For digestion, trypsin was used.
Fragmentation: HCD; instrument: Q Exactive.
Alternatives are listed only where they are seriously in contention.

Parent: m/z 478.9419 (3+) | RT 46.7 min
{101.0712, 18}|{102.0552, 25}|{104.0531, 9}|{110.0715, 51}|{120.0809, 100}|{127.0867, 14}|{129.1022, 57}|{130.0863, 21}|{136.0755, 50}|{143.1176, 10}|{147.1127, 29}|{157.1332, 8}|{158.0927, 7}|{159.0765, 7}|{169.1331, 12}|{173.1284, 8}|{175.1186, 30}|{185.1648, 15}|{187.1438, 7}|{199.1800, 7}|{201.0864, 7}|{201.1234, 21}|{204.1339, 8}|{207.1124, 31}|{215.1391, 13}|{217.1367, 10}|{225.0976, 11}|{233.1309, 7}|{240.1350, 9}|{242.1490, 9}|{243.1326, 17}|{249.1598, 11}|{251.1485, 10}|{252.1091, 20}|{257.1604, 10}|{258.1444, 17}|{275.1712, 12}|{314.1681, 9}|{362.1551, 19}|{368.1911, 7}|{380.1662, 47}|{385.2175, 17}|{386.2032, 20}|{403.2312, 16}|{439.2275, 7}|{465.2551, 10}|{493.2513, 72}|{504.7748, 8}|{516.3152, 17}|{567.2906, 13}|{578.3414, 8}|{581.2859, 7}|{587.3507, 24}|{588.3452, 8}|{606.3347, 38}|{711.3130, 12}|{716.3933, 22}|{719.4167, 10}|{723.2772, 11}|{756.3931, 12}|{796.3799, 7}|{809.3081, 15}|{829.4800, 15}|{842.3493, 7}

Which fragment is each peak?
147.1127 [y1 +K] | 275.1712 [y2 +Q] | 403.2312 [y3 +Q] | 516.3152 [y4 +I] | 587.3507 [y5 +A] | 716.3933 [y6 +E] | 829.4800 [y7 +L] | 252.1091 [b2 +HN] | 380.1662 [b3 +Q] | 493.2513 [b4 +L] | 606.3347 [b5 +I] | 719.4167 [b6 +L] | 129.1022 [y1-H2O] | 130.0863 [y1-NH3] | 257.1604 [y2-H2O] | 258.1444 [y2-NH3] | 385.2175 [y3-H2O] | 386.2032 [y3-NH3] | 362.1551 [b3-H2O] | 465.2551 [a4] | 578.3414 [a5] | 314.1681 [internal LEA] | 101.0712 [imm(Q)] | 102.0552 [imm(E)] | 110.0715 [imm(H)]

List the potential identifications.
HNQLILEAIQQK
Reliability: 99%

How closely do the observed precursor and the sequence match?
The mass error is +3.3 ppm, as the calculated m/z is 478.9403.